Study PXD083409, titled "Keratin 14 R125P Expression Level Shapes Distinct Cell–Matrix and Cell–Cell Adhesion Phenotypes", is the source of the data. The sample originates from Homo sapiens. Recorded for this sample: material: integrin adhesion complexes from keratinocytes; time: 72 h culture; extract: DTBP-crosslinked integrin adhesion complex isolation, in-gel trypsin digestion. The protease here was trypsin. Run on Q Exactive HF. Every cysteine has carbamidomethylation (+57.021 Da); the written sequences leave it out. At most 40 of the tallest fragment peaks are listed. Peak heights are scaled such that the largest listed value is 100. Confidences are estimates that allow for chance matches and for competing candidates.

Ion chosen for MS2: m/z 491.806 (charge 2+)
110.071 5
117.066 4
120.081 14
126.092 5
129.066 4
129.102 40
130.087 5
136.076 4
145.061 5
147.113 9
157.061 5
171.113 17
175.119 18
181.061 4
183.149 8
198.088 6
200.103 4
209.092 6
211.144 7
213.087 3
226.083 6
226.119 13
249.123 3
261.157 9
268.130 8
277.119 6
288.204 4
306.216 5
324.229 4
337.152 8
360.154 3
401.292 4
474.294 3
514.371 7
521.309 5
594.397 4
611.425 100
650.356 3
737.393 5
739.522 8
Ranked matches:
#1 [Acetyl]-SNKPIILR	highly likely, 90%
PTMs: acetylation on the N-terminus
Chemical formula: C44H79N13O12
Theoretical neutral mass: 981.5971 Da
Bonds covered: 6 of 7
Organism: Homo sapiens
Order taken from the database: S1-N2
Identified fragments: 175.119 y1, 288.204 y2, 401.292 y3, 514.371 y4, 611.425 y5, 306.216 y5^2+, 739.522 y6, 594.397 y5-17, 226.083 b2-18, 226.119 b4-18^2+, 183.149 int(PI-28), 211.144 int(PI), 324.229 int(PII)